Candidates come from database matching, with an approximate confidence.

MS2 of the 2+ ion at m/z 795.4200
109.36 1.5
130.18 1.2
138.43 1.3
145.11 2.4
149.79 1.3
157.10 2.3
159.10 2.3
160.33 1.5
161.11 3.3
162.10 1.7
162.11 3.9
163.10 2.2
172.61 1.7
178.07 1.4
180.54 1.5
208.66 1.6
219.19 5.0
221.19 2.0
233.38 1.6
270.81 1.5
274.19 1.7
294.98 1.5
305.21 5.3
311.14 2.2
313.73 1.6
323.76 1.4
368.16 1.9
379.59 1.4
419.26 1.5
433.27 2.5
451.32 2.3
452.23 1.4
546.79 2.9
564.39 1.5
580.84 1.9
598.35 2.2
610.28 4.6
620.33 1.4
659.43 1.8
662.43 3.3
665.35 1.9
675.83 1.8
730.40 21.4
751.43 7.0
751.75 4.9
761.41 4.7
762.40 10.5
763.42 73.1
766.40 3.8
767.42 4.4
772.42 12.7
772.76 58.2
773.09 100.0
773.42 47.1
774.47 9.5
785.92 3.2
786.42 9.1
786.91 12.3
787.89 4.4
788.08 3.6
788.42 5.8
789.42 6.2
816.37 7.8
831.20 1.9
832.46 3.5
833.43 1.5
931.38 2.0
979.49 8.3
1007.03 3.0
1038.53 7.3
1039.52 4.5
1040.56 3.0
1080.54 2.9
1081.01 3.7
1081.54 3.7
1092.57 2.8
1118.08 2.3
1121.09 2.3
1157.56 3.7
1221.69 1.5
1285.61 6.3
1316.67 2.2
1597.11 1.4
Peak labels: y2 +VR (274.19), y6 (816.37), y7 +D (931.38), y9 +LL (1157.56), b1 +(itraq8)-Q (433.27), b3 +LL (659.43), b4 +D (774.47), b6 +HE (1040.56), b8 +M(ox)E (1316.67), parent-CH4SO²⁺ (763.42), parent-H2O²⁺ (786.42), parent-NH3²⁺ (786.91)
Candidate: (itraq8)-QLLDHEM(ox)EVR, 0.90
Mods: an iTRAQ 8-plex tag on the N-terminus and oxidation on M7; Chemical formula: C60[13C]7H112N19[15N]O22S; Precursor error: +4.3 ppm; Matched intensity: 23%; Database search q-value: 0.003; Organism: Phaeodactylum tricornutum; Neutral mass: 1588.825 Da; Stretches of unproven order: H5-E6, M7-E8, V9-R10

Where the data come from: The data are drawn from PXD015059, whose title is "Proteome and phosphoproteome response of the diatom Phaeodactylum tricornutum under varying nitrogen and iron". Organism: Phaeodactylum tricornutum. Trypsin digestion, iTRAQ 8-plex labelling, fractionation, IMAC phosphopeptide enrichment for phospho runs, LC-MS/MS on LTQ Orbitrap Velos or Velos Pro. The sample: material: cells. For digestion, trypsin was used. Instrument of acquisition: LTQ Orbitrap Velos.